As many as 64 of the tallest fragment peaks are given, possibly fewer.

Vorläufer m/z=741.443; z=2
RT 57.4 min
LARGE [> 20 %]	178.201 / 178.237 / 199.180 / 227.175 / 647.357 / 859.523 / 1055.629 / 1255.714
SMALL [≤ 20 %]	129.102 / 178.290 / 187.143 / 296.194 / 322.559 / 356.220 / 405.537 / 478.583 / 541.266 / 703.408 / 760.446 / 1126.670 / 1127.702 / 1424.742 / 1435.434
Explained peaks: 647.357 y5, 760.446 y6, 859.523 y7, 1055.629 y9, 1126.670 y10, 1255.714 y11, 227.175 b2, 356.220 b3, 199.180 a2
First choice: LIEAPVVLPVFER
How sure: 0.90
Mods: none
Formula: C71H116N16O18
Backbone bonds with an ion: 6 of 12
Source protein: Uncharacterized protein (I4F81_002086, A0ACC3BP34)
Residues: 455-467
Order not shown by the fragments: P5-V6, P9-R13

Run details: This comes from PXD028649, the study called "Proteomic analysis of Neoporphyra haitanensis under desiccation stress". The biological material was derived from Pyropia haitanensis. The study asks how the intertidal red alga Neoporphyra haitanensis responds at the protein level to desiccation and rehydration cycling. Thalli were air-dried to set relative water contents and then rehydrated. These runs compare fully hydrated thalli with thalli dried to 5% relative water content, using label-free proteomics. The sample: material: thalli; treatment: hydrated (control). Digestion was done with trypsin. For these measurements the instrument was Orbitrap Fusion Lumos and fragmentation was done by HCD.